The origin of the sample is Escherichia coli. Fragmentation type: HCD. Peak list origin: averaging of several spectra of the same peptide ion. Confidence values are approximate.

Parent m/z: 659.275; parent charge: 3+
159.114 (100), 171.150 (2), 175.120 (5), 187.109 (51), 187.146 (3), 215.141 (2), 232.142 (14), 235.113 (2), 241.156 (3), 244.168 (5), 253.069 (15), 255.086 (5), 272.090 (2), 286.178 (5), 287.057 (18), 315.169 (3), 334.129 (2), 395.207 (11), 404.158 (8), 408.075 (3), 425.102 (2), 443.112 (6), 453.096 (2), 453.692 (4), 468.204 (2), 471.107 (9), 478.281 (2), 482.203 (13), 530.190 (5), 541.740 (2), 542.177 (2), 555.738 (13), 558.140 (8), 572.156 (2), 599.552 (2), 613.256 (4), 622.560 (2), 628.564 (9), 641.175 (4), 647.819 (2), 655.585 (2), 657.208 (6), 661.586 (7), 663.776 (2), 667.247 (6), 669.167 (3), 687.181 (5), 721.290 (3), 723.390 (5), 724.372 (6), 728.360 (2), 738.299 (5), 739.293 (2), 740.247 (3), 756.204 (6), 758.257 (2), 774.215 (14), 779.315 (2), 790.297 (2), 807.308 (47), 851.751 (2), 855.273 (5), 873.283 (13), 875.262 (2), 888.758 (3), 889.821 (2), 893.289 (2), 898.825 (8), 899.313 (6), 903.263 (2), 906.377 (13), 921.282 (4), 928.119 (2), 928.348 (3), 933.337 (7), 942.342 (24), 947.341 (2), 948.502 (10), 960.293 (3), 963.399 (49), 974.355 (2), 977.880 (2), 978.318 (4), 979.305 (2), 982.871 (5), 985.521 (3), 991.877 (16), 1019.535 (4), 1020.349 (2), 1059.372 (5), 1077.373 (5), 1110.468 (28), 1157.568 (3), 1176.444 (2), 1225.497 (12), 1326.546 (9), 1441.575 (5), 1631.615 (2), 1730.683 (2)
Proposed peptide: SVVSC[Carbamidomethyl]DTDFGVCAHCYGR
Match confidence: high, 90%
Modifications: carbamidomethylation on C5 | Elemental formula: C81H122N24O28S3 | Share of listed intensity explained: 25% | Bonds covered: 5 of 17 | Species: Escherichia coli | Order not shown by the fragments: S1-V2, S4-C15
Ion assignments:
159.114 → a2
175.120 → y1
187.109 → b2
232.142 → y2
286.178 → b3
395.207 → y3